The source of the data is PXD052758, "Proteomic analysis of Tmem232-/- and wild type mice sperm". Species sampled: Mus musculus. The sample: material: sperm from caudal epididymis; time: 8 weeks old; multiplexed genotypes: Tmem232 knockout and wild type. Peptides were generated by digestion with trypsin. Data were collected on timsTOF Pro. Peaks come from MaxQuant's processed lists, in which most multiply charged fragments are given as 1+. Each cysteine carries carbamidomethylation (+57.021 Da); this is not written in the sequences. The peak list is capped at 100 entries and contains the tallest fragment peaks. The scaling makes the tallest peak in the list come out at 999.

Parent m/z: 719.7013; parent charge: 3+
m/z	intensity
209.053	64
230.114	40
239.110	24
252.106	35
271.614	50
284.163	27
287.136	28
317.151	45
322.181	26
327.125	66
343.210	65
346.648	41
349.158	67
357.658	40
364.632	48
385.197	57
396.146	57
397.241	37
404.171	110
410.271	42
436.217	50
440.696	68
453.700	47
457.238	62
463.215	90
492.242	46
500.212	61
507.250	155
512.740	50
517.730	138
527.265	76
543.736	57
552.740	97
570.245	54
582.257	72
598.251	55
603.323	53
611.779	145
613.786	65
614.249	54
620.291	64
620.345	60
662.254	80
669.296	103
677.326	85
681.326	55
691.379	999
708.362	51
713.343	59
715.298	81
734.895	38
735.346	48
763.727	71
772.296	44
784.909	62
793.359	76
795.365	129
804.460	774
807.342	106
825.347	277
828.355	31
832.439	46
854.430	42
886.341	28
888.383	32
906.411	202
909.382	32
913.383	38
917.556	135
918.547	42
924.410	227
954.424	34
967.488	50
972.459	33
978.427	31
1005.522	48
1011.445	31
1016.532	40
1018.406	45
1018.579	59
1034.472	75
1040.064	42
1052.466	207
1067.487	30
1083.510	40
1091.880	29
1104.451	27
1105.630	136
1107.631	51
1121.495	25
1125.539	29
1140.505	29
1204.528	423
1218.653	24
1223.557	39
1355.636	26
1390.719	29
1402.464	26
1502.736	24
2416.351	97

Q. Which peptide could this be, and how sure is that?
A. ENTNHTQVQSTLLALASMAK
Conf.: 99%

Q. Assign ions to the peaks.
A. TQ internal (230.114); NH internal (252.106); a3 (317.151); b3-H2O (327.125); b7-H2O++ (404.171); y4 (436.217); b8-H2O++ (453.700); TQVQ internal (457.238); y5 (507.250); b9-H2O++ (517.730); y6-NH3 (603.323); b11-H2O++ (611.779); y6 (620.345); b12++ (677.326); y7 (691.379); y8 (804.460); b7-H2O (807.342); b7 (825.347); b8-H2O (906.411); y9 (917.556); b8 (924.410); y19-H2O++ (1005.522); y10 (1018.579); b9-H2O (1034.472); b9 (1052.466); y11 (1105.630); b10-H2O (1121.495)

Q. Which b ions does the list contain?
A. b7, b8, b9 and b12.

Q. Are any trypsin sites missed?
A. None.